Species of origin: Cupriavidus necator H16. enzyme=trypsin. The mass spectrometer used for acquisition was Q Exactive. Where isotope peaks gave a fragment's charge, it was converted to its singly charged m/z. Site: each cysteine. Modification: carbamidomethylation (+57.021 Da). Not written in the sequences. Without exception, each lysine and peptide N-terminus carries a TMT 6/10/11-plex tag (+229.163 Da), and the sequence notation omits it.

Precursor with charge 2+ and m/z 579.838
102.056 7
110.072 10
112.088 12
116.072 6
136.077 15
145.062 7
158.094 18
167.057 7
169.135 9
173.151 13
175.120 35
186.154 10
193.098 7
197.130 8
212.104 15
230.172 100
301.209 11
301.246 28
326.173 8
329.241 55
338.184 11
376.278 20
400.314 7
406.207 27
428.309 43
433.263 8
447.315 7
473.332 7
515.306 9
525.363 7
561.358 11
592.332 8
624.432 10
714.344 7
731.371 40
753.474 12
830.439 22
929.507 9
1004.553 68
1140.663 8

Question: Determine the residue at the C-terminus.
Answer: R = arginine.

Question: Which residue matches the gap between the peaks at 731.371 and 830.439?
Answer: The gap is 99.068, which matches valine (V), residue mass 99.068.

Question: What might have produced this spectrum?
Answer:
1. VVPVESGSR | 99%

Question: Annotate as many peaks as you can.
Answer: 230.172 -> tag ion, 329.241 -> b1, 428.309 -> b2, 731.371 -> y7, 175.120 -> y1, 301.246 -> a1, 406.207 -> y4, 830.439 -> y8, 158.094 -> y1-NH3, 112.088 -> immonium R-NH3, 753.474 -> b5, 624.432 -> b4, 169.135 -> int(VP-CO), 326.173 -> int(PVE), 197.130 -> int(VP), 400.314 -> a2, 145.062 -> int(SG), 525.363 -> b3, 102.056 -> immonium E, 714.344 -> y7-NH3

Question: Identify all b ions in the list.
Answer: b1, b2, b3, b4 and b5.

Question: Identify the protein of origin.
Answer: Tryptophan synthase beta chain (trpB, Q0K8H5), residues 159 to 167.

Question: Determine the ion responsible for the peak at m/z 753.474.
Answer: m/z 753.474, ion b5, the first 5 residues (VVPVE), charge 1+.